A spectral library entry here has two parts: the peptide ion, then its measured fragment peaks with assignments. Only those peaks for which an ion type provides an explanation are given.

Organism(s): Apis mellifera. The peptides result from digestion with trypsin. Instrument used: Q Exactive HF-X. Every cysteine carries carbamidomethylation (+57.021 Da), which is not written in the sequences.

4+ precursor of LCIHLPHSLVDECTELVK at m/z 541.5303
102.055:0.232 [imm(E)] | 110.072:0.061 [imm(H)] | 129.102:0.082 [y1-H2O+] | 130.086:0.165 [y1-NH3+] | 133.043:0.229 [imm(C(cam))] | 147.113:0.260 [y1+]
231.098:0.118 [int(TE)] | 235.119:0.040 [int(PH)] | 243.134:0.031 [int(EL)] | 246.127:0.068 [a2+] | 246.182:0.172 [y2+] | 251.151:0.044 [int(IH)]
274.122:0.214 [b2+] | 344.182:0.141 [int(TEL)] | 359.265:0.161 [y3+] | 387.205:0.031 [b3+] | 391.127:0.054 [int(ECT)] | 470.298:0.059 [y4-H2O+]
488.308:0.176 [y4+] | 496.271:0.046 [a4+] | 524.265:0.142 [b4+] | 589.356:0.406 [y5+] | 609.354:0.053 [a5+] | 637.348:0.162 [b5+]
649.331:0.119 [int(PHSLVD)] | 749.387:0.237 [y6+] | 843.467:0.143 [a7+] | 871.462:0.255 [b7+] | 930.501:0.051 [a8+] | 940.480:0.334 [b8-H2O+]
958.491:0.584 [b8+] | 1043.583:0.253 [a9+] | 1053.567:0.306 [b9-H2O+] | 1071.576:0.363 [b9+] | 1142.648:0.044 [a10+] | 1170.645:0.188 [b10+]
1267.665:0.062 [b11-H2O+] | 1285.674:1.000 [b11+] | 1414.717:0.268 [b12+] | 1786.828:0.036 [b15-H2O+]
ID confidence: very high, 99%